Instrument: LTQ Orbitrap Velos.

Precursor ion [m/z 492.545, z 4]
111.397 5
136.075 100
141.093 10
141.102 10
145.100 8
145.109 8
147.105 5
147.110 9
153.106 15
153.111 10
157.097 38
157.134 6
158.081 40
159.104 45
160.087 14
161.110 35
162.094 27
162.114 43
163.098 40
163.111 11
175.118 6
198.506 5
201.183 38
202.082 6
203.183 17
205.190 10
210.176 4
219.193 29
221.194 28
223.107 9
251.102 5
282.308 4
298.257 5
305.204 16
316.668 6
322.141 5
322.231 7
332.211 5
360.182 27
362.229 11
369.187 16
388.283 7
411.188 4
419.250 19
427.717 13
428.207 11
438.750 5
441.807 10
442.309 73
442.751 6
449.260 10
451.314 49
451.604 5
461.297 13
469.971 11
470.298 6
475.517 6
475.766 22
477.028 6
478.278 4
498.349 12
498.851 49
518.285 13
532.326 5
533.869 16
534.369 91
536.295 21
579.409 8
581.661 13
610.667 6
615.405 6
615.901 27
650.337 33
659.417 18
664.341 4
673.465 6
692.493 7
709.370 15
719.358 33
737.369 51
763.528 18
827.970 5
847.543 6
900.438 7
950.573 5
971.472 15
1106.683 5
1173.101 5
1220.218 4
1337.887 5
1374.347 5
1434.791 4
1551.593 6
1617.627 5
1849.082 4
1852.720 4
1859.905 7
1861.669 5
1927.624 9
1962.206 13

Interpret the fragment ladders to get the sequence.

Converting the precursor at m/z 492.545 (4+) to neutral mass gives 1966.151 Da.

b series from the N-terminal end, starting value H+ (1.007):
b1 362.229: +361.222 = G with the terminal +304.21
b2 449.260: +87.031 = S
b3 536.295: +87.035 = S
b4 650.337: +114.042 = N
b5 737.369: +87.032 = S
b6 900.438: +163.069 = Y
b7 971.472: +71.034 = A
From the last b ion up to MH+ less water: 977.68 = unidentified residues

Together the steps give (itraq8)-GSSNSYA<977.68>, with each open stretch written as its mass.

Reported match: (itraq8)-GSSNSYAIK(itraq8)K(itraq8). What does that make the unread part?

Gap 977.68 -> IK(itraq8)K(itraq8) (977.685)
Calculated mass 1966.162 Da; observed 1966.151 Da.

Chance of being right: 99%
Annotation:
Y immonium	136.08
y4^2+	534.37
y2^2+	442.31
b5	737.37
y1	451.31
y3^2+	498.85
b4	650.34
b5-H2O	719.36
y5^2+	615.90
b3	536.30
y6^2+	659.42
b7	971.47
a5	709.37
b3-H2O	518.29
b1	362.23
b2	449.26
b6	900.44
int. SYA	322.14